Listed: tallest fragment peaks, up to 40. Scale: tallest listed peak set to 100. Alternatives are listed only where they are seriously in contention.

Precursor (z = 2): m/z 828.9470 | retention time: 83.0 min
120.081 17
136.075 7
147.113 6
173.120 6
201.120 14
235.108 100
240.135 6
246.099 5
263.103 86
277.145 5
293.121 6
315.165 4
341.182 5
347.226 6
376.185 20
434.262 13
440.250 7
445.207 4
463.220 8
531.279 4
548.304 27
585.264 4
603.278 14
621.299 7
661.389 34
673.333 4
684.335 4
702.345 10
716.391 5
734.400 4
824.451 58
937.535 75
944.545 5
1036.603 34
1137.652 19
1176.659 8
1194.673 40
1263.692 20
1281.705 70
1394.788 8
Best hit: DFLSGTVLYLNSLSK
Confidence in the match: near certain, 99%
Modified residues: none; Molecular formula: C76H121N17O24; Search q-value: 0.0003; Neutral mass: 1655.879 Da
Interpreted peaks: immonium F (120.081), immonium Y (136.075), y1 (147.113), a2 (235.108), b2 (263.103), int. LNS (315.165), y3 (347.226), b3 (376.185), y4 (434.262), b4-H2O (445.207), b4 (463.220), y5-NH3 (531.279), y5 (548.304), b6-H2O (603.278), y6 (661.389), b7-H2O (702.345), y7 (824.451), y8 (937.535), y9 (1036.603), y10 (1137.652), y11-H2O (1176.659), y11 (1194.673), y12-H2O (1263.692), y12 (1281.705), y13 (1394.788)

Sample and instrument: Proteins were digested with trypsin.